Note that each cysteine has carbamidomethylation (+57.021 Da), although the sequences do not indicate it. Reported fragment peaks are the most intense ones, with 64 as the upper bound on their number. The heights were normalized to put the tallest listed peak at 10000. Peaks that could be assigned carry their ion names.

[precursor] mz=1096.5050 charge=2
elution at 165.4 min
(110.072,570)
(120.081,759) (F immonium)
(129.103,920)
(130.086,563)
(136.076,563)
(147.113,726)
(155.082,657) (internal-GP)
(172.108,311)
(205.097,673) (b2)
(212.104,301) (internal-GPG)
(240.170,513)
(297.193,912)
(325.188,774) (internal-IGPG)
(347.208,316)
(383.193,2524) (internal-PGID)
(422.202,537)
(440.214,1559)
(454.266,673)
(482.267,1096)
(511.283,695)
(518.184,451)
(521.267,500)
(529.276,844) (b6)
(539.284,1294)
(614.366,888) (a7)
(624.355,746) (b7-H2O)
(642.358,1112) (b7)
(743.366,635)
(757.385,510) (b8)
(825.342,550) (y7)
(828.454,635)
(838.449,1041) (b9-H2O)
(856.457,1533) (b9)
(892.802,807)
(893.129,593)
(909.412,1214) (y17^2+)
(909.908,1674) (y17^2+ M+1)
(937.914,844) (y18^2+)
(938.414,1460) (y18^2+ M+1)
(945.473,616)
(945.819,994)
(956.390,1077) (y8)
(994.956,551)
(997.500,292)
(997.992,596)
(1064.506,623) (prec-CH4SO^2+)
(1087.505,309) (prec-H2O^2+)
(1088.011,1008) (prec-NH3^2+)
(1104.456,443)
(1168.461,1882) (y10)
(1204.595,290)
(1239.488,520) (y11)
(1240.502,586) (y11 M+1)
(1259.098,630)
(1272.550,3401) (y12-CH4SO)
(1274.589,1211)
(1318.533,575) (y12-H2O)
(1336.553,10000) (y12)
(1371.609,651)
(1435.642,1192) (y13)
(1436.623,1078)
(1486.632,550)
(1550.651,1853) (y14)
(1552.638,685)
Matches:
1. GFIGPGIDVPAPDMSTGEREM[+15.9949]: 65%
2. GFIGPGIDVPAPDM[+15.9949]STGEREM: 30%
Same sequence; the site is what is uncertain.
Protein match: Glutamate dehydrogenase 1, mitochondrial (GLUD1, P00367)
Location: 213-233
Observed mass: 2190.995 Da

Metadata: The sample was obtained from Homo sapiens. Peptide fragmentation: HCD.